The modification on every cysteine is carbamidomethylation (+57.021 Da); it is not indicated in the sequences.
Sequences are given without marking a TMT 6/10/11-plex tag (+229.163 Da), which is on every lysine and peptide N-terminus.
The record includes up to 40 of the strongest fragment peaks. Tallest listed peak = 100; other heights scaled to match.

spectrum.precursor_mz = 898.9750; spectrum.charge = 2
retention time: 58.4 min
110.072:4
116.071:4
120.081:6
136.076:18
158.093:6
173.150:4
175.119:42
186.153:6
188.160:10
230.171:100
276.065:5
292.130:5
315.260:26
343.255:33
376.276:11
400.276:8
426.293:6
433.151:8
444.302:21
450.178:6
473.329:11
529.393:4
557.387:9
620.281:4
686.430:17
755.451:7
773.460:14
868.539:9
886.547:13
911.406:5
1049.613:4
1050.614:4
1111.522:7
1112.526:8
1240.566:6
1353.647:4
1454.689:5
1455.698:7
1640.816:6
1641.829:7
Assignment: LTLESLYQAVCDR (99%)
Formula: C75[13C]4H130N19[15N]O25S
Calculated monoisotopic mass: 1795.9341 Da
Bonds covered: 10 of 12
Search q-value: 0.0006
Protein match: Ubiquitin carboxyl-terminal hydrolase 4 (Usp4, P35123)
Location: 614-626
Species: Mus musculus
Measured neutral mass: 1795.935 Da
Residues the ladder does not order: A9-V10, C11-D12
Peak annotations: 136.08 -> immonium Y; 158.09 -> y1-NH3; 175.12 -> y1; 230.17 -> cleaved tag; 276.07 -> internal-CD; 292.13 -> internal-YQ; 315.26 -> a1; 343.26 -> b1; 426.29 -> b2-H2O; 433.15 -> y3-NH3; 444.30 -> b2; 450.18 -> y3; 529.39 -> a3; 557.39 -> b3; 620.28 -> y5; 686.43 -> b4; 755.45 -> b5-H2O; 773.46 -> b5; 868.54 -> b6-H2O; 886.55 -> b6; 911.41 -> y7; 1049.61 -> b7; 1050.61 -> b7 13C; 1111.52 -> y9; 1112.53 -> y9 13C; 1240.57 -> y10; 1353.65 -> y11; 1454.69 -> y12; 1455.70 -> y12 13C

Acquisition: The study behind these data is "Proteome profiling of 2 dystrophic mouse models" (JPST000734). The sample material stems from Mus musculus. Recorded for this sample: strain: C57BL/6 background; material: tibialis anterior muscle; health: mixed: healthy and Duchenne muscular dystrophy models; time: 16 weeks of age; multiplexed genotypes: wild type, mdx, mdx52 (3 mice each); fraction: IEF fraction 38. The peptides come from proteins digested with trypsin. Acquisition details: instrument Q Exactive, fragmentation HCD.